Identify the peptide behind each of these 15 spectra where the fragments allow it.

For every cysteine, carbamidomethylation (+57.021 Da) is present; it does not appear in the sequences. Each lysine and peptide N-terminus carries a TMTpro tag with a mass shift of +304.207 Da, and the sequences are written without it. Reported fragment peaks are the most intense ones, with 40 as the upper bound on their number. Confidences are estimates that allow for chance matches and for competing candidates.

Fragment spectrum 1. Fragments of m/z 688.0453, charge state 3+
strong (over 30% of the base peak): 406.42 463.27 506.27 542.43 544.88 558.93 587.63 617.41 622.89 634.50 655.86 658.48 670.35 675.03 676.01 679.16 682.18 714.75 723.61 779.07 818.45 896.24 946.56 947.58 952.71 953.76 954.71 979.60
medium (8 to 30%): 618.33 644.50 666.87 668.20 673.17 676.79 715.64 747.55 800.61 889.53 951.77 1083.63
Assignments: 506.27 is y4 | 747.55 is y6 +LQ | 818.45 is y7 +A | 889.53 is y8 +A | 946.56 is y9 +G | 1083.63 is y10 +H | 542.43 is y10^2 | 675.03 is y13^2 +PPA | 723.61 is y14^2 +P | 800.61 is y16^2 +PG | 463.27 is b2 +GT | 617.41 is b4 +PG | 979.60 is b8 | 558.93 is b9^2 +H | 587.63 is b10^2 +G | 622.89 is b11^2 +A | 658.48 is b12^2 +A | 779.07 is b14^2 +LQ | 896.24 is b16^2 +PH | 682.18 is precursor-H2O^3 | 618.33 is b4+i | 947.58 is y9+i
Suggested sequence: GTPGPPPAHGAALQPHPR 99%

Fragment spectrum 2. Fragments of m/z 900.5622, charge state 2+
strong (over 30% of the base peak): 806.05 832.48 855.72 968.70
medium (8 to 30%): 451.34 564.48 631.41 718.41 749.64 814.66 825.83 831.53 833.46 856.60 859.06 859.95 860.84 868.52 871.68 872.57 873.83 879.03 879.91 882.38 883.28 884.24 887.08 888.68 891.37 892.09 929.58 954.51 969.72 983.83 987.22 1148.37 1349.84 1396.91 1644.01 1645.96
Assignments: 451.34 is y1 +K | 564.48 is y2 +I | 871.68 is y5 +PPI | 968.70 is y6 +P | 1396.91 is y10 | 631.41 is b3 +VLN | 718.41 is b4 +S | 832.48 is b5 +N | 929.58 is b6 +P | 1349.84 is b10 | 833.46 is b5+i | 872.57 is y5+i | 969.72 is y6+i
Suggested sequence: VLNSNPPPIIK 99%

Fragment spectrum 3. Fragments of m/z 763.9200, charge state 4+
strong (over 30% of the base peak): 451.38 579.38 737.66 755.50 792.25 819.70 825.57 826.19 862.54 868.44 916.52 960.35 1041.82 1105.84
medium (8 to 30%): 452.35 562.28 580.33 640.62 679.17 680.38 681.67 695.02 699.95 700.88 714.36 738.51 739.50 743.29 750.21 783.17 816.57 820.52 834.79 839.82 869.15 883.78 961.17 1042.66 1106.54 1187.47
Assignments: 451.38 is y1 +K | 579.38 is y2 +Q | 680.38 is y3 +T | 816.57 is b5 | 679.17 is b10^2 | 714.36 is b11^2 +A | 839.82 is b13^2 +LH | 960.35 is b15^2 +QL | 640.62 is b15^3 | 1041.82 is b16^2 +Y | 695.02 is b16^3 | 1105.84 is b17^2 +Q | 737.66 is b17^3 | 1187.47 is b18^2 +Y | 868.44 is b20^3 +TQ | 562.28 is y2-NH3 | 825.57 is b19^3 or y4-H2O | 452.35 is y1+i | 580.33 is y2+i
Suggested sequence: AHTDSLNTLVALHQLYQYTQK 99%

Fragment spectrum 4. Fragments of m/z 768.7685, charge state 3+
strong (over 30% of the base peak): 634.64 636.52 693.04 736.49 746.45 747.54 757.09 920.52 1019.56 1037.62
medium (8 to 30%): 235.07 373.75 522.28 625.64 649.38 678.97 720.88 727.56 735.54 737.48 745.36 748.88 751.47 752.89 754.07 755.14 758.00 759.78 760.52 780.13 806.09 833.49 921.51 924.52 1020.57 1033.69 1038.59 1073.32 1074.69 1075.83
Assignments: 746.45 is y4 | 373.75 is y4^2 | 833.49 is y5 +S | 920.52 is y6 +S | 1033.69 is y7 +L | 634.64 is y9^2 +PH | 924.52 is b7 | 1037.62 is b8 +I | 636.52 is b10^2 +PH | 693.04 is b11^2 +L | 780.13 is b13^2 +SS | 1019.56 is b8-H2O | 727.56 is b12-H2O^2 | 649.38 is y3 or b4 | 736.49 is b12^2 or b5 | 921.51 is y6+i | 1020.57 is b8-H2O+i | 1038.59 is b8+i
Suggested sequence: LGSSSTSIPHLSSPPTK 99%

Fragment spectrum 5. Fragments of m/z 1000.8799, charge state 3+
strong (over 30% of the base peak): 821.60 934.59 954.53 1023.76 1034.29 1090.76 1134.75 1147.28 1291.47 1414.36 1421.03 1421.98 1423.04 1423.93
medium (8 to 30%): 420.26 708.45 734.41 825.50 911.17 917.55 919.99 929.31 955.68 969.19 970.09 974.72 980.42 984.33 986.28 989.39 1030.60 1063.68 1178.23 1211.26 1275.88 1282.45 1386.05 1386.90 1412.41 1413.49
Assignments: 708.45 is y3 +QEK | 821.60 is y4 +I | 934.59 is y5 +I | 1063.68 is y6 +E | 1134.75 is y7 +A | 929.31 is y13^2 | 986.28 is y14^2 +N | 917.55 is b5 | 1030.60 is b6 +I | 1034.29 is b15^2 | 1090.76 is b16^2 +I | 1147.28 is b17^2 +I | 1211.26 is b18^2 +Q | 1275.88 is b19^2 +E | 919.99 is y13-H2O^2
Suggested sequence: ENQQIINQIQESHAEIIQEK 99%

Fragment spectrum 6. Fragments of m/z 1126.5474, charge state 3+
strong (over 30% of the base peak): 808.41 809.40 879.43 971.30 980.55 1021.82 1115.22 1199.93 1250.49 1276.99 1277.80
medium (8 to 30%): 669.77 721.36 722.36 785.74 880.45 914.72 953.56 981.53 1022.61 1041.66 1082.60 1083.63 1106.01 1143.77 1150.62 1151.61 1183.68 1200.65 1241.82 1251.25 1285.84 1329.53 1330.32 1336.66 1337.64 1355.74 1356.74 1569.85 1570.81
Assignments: 721.36 is y7 | 808.41 is y8 +S | 879.43 is y9 +A | 980.55 is y10 +T | 1150.62 is y12 +GL | 1336.66 is y14 +GE | 953.56 is b6 | 1082.60 is b7 +E | 1183.68 is b8 +T | 1355.74 is b10 +TA | 1569.85 is b12 +DV | 914.72 is b14^2 +EE | 971.30 is b15^2 +I | 1021.82 is b16^2 +T | 1199.93 is b20^2 | 1250.49 is b21^2 +T | 1285.84 is b22^2 +A | 1329.53 is b23^2 +S | 1276.99 is b22-H2O^2 | 809.40 is y8+i | 880.45 is y9+i | 981.53 is y10+i | 1083.63 is b7+i | 1337.64 is y14+i | 1356.74 is b10+i | 1570.81 is b12+i
Suggested sequence: DVSSFLETTADVEEITGEGLTASGSGDVMR 90%

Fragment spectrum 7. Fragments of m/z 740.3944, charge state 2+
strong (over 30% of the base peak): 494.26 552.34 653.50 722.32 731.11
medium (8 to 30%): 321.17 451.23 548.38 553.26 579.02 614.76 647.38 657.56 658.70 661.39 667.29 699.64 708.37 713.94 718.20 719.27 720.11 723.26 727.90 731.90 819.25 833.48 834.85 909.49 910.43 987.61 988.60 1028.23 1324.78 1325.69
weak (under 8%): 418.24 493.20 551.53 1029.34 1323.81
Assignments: 647.38 is y5 | 661.39 is b4 | 833.48 is b6 +GD | 494.26 is y9-H2O^2 | 731.11 is precursor-H2O^2
Suggested sequence: AVADGDLEMVR 90%

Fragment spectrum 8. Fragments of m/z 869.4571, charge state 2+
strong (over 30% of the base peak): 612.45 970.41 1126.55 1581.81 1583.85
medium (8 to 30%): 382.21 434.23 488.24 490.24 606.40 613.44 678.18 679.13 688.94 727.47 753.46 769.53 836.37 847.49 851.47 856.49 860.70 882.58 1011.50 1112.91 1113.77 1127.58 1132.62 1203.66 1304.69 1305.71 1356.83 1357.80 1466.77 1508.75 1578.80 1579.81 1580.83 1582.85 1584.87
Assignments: 612.45 is y5 | 727.47 is y6 +D | 856.49 is y7 +E | 1132.62 is y9 +FE | 1203.66 is y10 +A | 1304.69 is y11 +T | 434.23 is b1 +E | 606.40 is b3 +TA | 753.46 is b4 +F | 882.58 is b5 +E | 1011.50 is b6 +E | 1126.55 is b7 +D | 1466.77 is b10 +VQL | 860.70 is precursor-H2O^2 | 613.44 is y5+i | 1127.58 is b7+i | 1305.71 is y11+i
Suggested sequence: ETAFEEDVQLPR 99%

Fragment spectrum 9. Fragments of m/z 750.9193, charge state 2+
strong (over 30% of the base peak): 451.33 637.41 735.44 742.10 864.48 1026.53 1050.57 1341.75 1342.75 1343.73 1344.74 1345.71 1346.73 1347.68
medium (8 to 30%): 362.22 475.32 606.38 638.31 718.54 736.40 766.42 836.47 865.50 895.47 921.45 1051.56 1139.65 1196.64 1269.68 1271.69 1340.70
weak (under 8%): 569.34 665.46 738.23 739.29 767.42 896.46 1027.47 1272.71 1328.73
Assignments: 451.33 is y1 +K | 637.41 is y3 +GE | 766.42 is y4 +E | 895.47 is y5 +E | 1026.53 is y6 +M | 1139.65 is y7 +L | 362.22 is b1 +G | 475.32 is b2 +L | 606.38 is b3 +M | 735.44 is b4 +E | 864.48 is b5 +E | 921.45 is b6 +G | 1050.57 is b7 +E | 836.47 is a5 | 742.10 is precursor-H2O^2 | 638.31 is y3+i | 736.40 is b4+i | 767.42 is y4+i | 865.50 is b5+i | 896.46 is y5+i | 1027.47 is y6+i | 1051.56 is b7+i
Suggested sequence: GLMEEGEK 99%

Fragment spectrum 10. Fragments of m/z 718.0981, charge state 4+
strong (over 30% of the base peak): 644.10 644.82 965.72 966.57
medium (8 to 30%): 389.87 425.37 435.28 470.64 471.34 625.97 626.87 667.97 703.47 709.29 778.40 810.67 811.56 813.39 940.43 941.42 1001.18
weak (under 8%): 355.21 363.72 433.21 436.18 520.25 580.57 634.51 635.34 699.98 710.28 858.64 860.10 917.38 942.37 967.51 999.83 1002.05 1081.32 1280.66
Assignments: 433.21 is y5 | 520.25 is y6 +S | 810.67 is y17^2 | 860.10 is y18^2 +V | 917.38 is y19^2 +N | 965.72 is y20^2 +P | 644.10 is y20^3 | 1001.18 is y21^2 +A | 667.97 is y21^3 | 1081.32 is y22^2 +C | 709.29 is b4 | 435.28 is b5^2 +C | 940.43 is b6 +A | 470.64 is b6^2 | 625.97 is b9^2 +PNV | 710.28 is b4+i | 941.42 is b6+i
Suggested sequence: MSGECAPNVSVSVSTSHTTISGGGSR 90%

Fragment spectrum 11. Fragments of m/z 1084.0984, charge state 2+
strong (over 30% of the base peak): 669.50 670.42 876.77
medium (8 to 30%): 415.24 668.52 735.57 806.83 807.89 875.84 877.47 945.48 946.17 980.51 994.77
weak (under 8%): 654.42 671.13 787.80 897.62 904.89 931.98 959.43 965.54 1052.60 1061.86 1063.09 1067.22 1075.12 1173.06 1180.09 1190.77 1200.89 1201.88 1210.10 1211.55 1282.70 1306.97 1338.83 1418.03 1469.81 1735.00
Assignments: 1061.86 is y6 | 1190.77 is y7 +E | 1735.00 is y13 | 959.43 is b7-H2O | 1075.12 is precursor-H2O^2
Suggested sequence: QVSGGEDEIQQLQK 60%; alternatively something unlisted 40%

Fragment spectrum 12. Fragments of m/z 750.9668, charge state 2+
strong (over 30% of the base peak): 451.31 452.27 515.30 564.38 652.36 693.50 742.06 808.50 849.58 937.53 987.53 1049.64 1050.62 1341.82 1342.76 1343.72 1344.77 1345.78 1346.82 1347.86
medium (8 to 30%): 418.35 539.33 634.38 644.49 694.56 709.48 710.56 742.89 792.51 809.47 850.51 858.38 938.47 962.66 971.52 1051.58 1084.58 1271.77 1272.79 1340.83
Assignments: 451.31 is y1 +K | 564.38 is y2 +I | 693.50 is y3 +E | 792.51 is y4 +V | 849.58 is y5 +G | 962.66 is y6 +L | 1049.64 is y7 +S | 539.33 is b2 +FS | 652.36 is b3 +L | 709.48 is b4 +G | 808.50 is b5 +V | 937.53 is b6 +E | 1050.62 is b7 +I | 634.38 is b3-H2O | 742.06 is precursor-H2O^2 | 694.56 is y3+i | 809.47 is b5+i | 850.51 is y5+i | 938.47 is b6+i | 1051.58 is b7+i
Suggested sequence: FSLGVEIK 99%

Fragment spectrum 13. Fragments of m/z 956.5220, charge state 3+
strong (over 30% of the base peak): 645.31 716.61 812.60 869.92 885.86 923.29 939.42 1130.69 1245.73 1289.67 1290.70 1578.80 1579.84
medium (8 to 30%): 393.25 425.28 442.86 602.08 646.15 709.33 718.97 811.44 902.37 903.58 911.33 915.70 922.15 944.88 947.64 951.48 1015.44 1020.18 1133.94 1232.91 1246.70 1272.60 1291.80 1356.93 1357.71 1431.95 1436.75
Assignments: 425.28 is y3 +HLR | 709.33 is y6 +GQV | 951.48 is y9 +GGQ | 1289.67 is y12 +PLQ | 1436.75 is y13 +F | 718.97 is y13^2 | 869.92 is y15^2 +DW | 1232.91 is y22^2 | 902.37 is b6 | 1015.44 is b7 +L | 1130.69 is b8 +D | 1245.73 is b9 +D | 1431.95 is b10 +W | 1578.80 is b11 +F | 1272.60 is y12-NH3 | 885.86 is b13-H2O^2 | 645.31 is b3 or y12^2 | 716.61 is b4 or b10^2 | 1246.70 is b9+i | 1579.84 is b11+i
Suggested sequence: VLQASVLDDWFPLQGGQGQVHLR 99%

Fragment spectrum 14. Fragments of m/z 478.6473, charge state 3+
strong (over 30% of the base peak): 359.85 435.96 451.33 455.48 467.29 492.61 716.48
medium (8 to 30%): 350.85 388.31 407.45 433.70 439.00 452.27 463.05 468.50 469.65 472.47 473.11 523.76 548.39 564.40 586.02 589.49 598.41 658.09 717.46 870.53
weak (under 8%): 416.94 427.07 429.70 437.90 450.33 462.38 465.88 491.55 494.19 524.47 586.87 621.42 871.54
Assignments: 451.33 is y1 +K | 564.40 is y2 +L | 621.42 is y3 +G | 359.85 is y4^2 +P | 416.94 is y5^2 +N | 716.48 is b4 | 407.45 is b5^2 +P | 870.53 is b6 +G | 435.96 is b6^2 | 492.61 is b7^2 +L | 717.46 is b4+i | 871.54 is b6+i
Suggested sequence: LIANPGLK 99%

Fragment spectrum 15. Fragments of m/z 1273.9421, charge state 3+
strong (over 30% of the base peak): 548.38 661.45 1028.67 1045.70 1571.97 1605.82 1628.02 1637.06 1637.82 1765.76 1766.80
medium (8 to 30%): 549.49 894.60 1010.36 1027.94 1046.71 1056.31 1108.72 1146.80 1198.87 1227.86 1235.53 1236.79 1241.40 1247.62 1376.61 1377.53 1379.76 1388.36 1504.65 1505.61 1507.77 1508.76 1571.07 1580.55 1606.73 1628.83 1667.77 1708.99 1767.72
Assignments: 548.38 is y2 +PK | 661.45 is y3 +I | 1045.70 is y7 | 1146.80 is y8 +T | 1027.94 is y16^2 | 1708.99 is y27^2 | 1247.62 is b8 | 1376.61 is b9 +E | 1504.65 is b10 +Q | 1605.82 is b11 +T | 1765.76 is b12 +C | 1388.36 is b21^2 | 1580.55 is b25^2 | 1637.06 is b26^2 +I | 1628.02 is b26-H2O^2 | 549.49 is y2+i | 1046.71 is y7+i | 1377.53 is b9+i | 1505.61 is b10+i | 1606.73 is b11+i | 1766.80 is b12+i
Suggested sequence: VPDDEEEEEQTCPSTFSEEMTPTSVIPK 90%

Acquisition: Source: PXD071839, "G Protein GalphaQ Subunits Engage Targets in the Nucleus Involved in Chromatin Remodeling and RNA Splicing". The sample material stems from Homo sapiens. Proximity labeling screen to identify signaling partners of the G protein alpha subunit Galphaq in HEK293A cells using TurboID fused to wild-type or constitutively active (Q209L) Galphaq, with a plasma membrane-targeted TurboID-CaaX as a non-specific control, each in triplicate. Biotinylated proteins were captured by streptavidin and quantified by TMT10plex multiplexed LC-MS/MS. Sample conditions: strain: HEK293A; material: cells; extract: streptavidin pulldown of biotinylated proteins; multiplexed conditions: Galphaq(Q209L)-TurboID, Galphaq(wild type)-TurboID, TurboID-CaaX control. Peptides were produced with trypsin as the protease. The fragmentation method was CID, and the measurements were made on Orbitrap Fusion. The fragment scans are low resolution (about ±0.5 m/z).